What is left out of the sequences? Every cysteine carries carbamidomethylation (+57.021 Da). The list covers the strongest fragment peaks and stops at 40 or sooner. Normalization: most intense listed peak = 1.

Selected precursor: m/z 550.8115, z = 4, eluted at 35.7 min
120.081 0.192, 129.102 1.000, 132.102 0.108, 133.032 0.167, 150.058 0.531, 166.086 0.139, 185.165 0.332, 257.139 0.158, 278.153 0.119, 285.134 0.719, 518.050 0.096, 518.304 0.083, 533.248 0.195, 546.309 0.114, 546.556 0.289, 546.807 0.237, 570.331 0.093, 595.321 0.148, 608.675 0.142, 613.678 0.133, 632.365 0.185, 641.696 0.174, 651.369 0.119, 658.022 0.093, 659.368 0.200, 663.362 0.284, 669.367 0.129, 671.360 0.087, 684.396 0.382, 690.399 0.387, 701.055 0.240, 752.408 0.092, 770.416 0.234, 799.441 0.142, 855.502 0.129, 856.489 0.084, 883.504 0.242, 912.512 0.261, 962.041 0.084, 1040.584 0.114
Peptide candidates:
* VIGRGGETIKQLQERTGVKM	almost certain, 99%
Mods: none
Calculated mass: 2199.2158 Da
Precursor error: +0.5 ppm
Share of listed intensity explained: 51%
Bonds covered: 10 of 19
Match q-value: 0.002
From protein: Far upstream element-binding protein 3 (FUBP3, Q96I24)
Cleavage: one end was not made by the enzyme
Fragment annotation: y1 150.058; y2 278.153; y10++ 595.321; y11++ 659.368; y18+++ 663.362; y19+++ 701.055; b7 669.367; b8 770.416; b9 883.504; b11++ 570.331; b17++ 912.512; b17+++ 608.675; b18++ 962.041; b18+++ 641.696; b19+++ 684.396; b8-H2O 752.408; a2 185.165; a9 855.502; p-H2O++++ 546.309; p-NH3++++ 546.556; p-NH3++++ isotope 546.807

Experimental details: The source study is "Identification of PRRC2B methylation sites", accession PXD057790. Source organism: Homo sapiens. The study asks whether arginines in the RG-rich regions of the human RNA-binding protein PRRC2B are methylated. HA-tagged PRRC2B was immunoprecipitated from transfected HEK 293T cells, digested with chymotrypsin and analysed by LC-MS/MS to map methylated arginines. The sample: strain: HEK 293T; extract: chymotrypsin digest. Peptides were generated by digestion with chymotrypsin. Fragmentation was carried out by HCD, with Q Exactive as the instrument.